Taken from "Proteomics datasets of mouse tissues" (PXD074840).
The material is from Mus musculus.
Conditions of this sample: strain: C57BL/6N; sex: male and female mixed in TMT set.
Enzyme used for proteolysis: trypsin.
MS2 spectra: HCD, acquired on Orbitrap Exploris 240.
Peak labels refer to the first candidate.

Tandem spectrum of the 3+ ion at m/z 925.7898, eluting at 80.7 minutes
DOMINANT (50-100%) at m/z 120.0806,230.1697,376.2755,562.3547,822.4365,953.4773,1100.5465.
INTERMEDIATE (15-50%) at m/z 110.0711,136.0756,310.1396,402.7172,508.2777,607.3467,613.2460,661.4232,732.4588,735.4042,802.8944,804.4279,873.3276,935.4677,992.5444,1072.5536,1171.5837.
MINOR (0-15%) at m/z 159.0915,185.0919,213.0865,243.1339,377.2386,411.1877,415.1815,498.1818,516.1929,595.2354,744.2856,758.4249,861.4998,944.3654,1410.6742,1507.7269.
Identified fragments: immonium F 120.0806; immonium W 159.0915; internal PD-28 185.0919; internal PD 213.0865; whole tag 230.1697; internal PPD 310.1396; y1 376.2755; b1 377.2386; internal PPDT 411.1877; b2 508.2777; internal PDTSD 516.1929; y2 562.3547; b3 607.3467; internal PPDTSD 613.2460; y3 661.4232; y4 732.4588; b4 735.4042; y12^2 802.8944; b5-18 804.4279; b5 822.4365; y5 861.4998; b6-18 935.4677; b6 953.4773; y6 992.5444; a7 1072.5536; b7 1100.5465; b8 1171.5837; y10 1410.6742; y11 1507.7269
Top hit: (tmt)-FMVQSMFAPPDTSDMEAVWK(tmt) (almost certain, 99%)
Modifications: a TMT 6/10/11-plex tag on the N-terminus and a TMT 6/10/11-plex tag on K20; Elemental formula: C120[13C]8H193N25[15N]2O35S3; Monoisotopic mass: 2774.3524 Da; Matched intensity: 86%; Cleavages seen: 16 of 19; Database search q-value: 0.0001; Source protein: Vesicle-associated membrane protein-associated protein B (Vapb, Q9QY76); Species: Mus musculus; Order not shown by the fragments: D11-D14